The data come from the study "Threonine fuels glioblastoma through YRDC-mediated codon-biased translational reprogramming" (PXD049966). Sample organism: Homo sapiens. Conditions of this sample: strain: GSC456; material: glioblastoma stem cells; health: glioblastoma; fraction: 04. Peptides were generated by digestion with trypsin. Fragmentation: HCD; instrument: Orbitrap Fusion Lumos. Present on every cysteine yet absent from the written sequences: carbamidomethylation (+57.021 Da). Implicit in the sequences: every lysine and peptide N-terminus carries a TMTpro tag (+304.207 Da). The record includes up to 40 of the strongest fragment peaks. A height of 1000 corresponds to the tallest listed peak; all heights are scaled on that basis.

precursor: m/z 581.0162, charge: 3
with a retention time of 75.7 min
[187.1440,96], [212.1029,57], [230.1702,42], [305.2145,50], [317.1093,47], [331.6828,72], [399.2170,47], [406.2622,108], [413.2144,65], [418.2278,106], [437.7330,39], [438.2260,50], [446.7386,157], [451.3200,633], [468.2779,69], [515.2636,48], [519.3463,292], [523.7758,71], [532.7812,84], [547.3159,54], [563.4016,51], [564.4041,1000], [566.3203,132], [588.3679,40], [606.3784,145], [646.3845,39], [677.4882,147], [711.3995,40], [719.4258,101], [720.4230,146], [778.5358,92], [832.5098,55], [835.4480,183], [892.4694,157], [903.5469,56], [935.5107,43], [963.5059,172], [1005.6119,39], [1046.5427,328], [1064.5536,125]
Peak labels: y1 at 451.3200, y2 at 564.4041, y3 at 677.4882, y4 at 778.5358, b1 at 406.2622, b2 at 519.3463, b3 at 606.3784, b4 at 720.4230, b5 at 835.4480, b6 at 892.4694, b7 at 963.5059, b8 at 1064.5536, b3-H2O at 588.3679, b8-H2O at 1046.5427, a7 at 935.5107, internal SND at 317.1093, intact tag at 305.2145
Sequence: TISNDGATILK
Reliability: confident
PTMs: only the fixed ones
Precursor mass error: -0.6 ppm
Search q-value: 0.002
Protein match: T-complex protein 1 subunit eta (CCT7, Q99832)
Protein positions: 57-67
Species: Homo sapiens
Termini: one end was not made by the enzyme